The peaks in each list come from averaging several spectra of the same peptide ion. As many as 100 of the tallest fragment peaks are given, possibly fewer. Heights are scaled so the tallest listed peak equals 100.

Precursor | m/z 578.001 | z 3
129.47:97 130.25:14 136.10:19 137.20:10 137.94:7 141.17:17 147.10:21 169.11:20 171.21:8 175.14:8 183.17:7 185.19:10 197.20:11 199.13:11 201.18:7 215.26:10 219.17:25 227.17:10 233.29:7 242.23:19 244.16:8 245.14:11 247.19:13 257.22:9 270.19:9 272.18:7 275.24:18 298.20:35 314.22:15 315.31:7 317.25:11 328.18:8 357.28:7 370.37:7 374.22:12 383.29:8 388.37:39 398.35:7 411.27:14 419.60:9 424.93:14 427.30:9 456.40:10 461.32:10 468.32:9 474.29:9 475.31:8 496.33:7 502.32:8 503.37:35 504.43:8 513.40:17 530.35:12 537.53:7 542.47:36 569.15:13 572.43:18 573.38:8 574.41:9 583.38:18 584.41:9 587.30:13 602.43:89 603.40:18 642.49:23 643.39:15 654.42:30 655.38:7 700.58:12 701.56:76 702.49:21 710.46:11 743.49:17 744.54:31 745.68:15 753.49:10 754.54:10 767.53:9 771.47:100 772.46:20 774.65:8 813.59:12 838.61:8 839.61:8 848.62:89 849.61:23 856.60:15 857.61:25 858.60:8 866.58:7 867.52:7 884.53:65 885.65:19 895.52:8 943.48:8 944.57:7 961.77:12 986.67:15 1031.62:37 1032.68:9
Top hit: KIGVDEEIFVVDLKK [high, 99%]
Formula: C80H134N18O24
Calculated monoisotopic mass: 1730.9818 Da
Bonds covered: 12 of 14
Order not shown by the fragments: K1-I2, G3-V4
Interpreted peaks: 147.10 = y1; 242.23 = b2; 257.22 = y2-H2O or b5++; 275.24 = y2; 388.37 = y3; 398.35 = b4; 424.93 = y7++; 496.33 = b5-NH3; 503.37 = y4; 504.43 = y4 M+1; 513.40 = b5; 602.43 = y5; 603.40 = y5 M+1; 642.49 = b6; 701.56 = y6; 702.49 = y6 M+1; 753.49 = b7-H2O; 771.47 = b7; 772.46 = b7 M+1; 848.62 = y7; 849.61 = y7 M+1; 866.58 = b8-H2O; 867.52 = b8-NH3; 884.53 = b8; 885.65 = b8 M+1; 961.77 = y8; 1031.62 = b9; 1032.68 = b9 M+1

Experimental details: The sample analysed here came from Zea mays. Dissociation method: HCD. Fragment m/z values are accurate only to about 0.5.